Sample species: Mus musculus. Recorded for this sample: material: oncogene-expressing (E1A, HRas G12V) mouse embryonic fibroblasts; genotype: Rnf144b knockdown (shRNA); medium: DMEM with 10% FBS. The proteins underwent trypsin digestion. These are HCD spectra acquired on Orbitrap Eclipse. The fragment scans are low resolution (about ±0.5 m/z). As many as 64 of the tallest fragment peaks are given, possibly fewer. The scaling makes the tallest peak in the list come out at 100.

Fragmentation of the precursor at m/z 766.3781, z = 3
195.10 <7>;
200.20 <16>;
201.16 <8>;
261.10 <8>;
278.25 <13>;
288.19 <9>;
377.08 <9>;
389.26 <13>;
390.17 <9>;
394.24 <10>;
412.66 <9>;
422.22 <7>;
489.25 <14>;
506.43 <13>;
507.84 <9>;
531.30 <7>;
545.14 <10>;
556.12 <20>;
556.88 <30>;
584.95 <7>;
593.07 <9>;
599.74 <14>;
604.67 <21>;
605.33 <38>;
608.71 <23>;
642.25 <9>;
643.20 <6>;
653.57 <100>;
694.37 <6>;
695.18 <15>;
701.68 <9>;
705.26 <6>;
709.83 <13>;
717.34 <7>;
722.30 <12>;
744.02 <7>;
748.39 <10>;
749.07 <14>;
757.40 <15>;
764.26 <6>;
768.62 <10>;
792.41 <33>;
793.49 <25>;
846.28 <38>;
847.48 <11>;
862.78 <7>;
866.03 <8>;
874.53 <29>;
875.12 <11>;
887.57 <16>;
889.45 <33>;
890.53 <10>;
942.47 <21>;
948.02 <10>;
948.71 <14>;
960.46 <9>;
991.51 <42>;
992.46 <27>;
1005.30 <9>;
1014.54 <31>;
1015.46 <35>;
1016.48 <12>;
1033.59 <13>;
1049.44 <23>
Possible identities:
* AKPPPGGEQEPPPPAPQDVEMK isolated at M+1 0.75
* AKPPPGGEQ[+0.9840]EPPPPAPQDVEMK 0.10
* anything else 0.15
Protein: 26S proteasome non-ATPase regulatory subunit 3 (Psmd3, P14685)
Residues: 15-36
Species: Mus musculus
Matched peaks, assuming the first:
y12++: 653.57
b10: 991.51
y7 or y15++: 846.28
b7: 605.33
y9: 1014.54
b10 13C: 992.46
y11++: 604.67
b2: 200.20
y4-NH3: 489.25
y2: 278.25
y16++: 875.12
b4: 394.24
y9++: 507.84
y2-NH3: 261.10
y16-H2O++: 866.03
b6-NH3: 531.30